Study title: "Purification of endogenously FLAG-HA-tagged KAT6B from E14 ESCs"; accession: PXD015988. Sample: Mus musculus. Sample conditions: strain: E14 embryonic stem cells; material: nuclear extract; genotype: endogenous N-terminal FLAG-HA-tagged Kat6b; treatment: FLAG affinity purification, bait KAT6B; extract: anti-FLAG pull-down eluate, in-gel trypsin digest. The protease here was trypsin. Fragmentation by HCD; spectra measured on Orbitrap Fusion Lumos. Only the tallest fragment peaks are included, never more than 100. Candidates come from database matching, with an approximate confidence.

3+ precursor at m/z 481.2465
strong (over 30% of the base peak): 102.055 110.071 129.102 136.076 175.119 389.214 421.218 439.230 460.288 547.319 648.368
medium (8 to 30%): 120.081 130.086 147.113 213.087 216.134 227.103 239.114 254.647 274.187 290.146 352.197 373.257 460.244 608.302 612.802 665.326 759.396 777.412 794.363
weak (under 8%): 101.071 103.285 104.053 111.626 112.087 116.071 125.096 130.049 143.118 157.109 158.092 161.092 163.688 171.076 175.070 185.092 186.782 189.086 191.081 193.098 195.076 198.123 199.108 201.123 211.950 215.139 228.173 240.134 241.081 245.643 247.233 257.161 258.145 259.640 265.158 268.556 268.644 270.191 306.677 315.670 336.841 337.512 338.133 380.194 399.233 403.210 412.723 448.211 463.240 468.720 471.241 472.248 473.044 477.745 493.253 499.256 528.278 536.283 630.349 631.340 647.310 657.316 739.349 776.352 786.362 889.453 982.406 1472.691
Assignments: 175.12 y1; 274.19 y2; 373.26 y3; 460.29 y4; 547.32 y5; 648.37 y6; 777.41 y7; 239.11 b2; 352.20 b3; 439.23 b4; 536.28 b5; 268.64 b5++; 665.33 b6; 794.36 b7; 448.21 b8++; 157.11 y1-H2O; 158.09 y1-NH3; 257.16 y2-NH3; 265.16 y5-H2O++; 631.34 y6-NH3; 759.40 y7-H2O; 493.25 y9-H2O++; 421.22 b4-H2O; 259.64 b5-H2O++; 647.31 b6-H2O; 776.35 b7-H2O; 161.09 int TS-CO; 171.08 int TS-H2O; 175.07 int SS; 185.09 int SP; 189.09 int TS; 199.11 int PE-CO; 201.12 int LS; 215.14 int TL; 227.10 int PE; 102.06 imm. E; 110.07 imm. H; 112.09 imm. R-NH3
Match: HTLSPEETSSVVR [very high, 99%]
Modified residues: none; Elemental formula: C60H100N18O23; Precursor mass error: -2.2 ppm; Share of listed intensity explained: 55%; Source protein: Nucleoporin NUP188 (Nup188, Q6ZQH8); Protein positions: 331-343; Precursor neutral mass: 1440.718 Da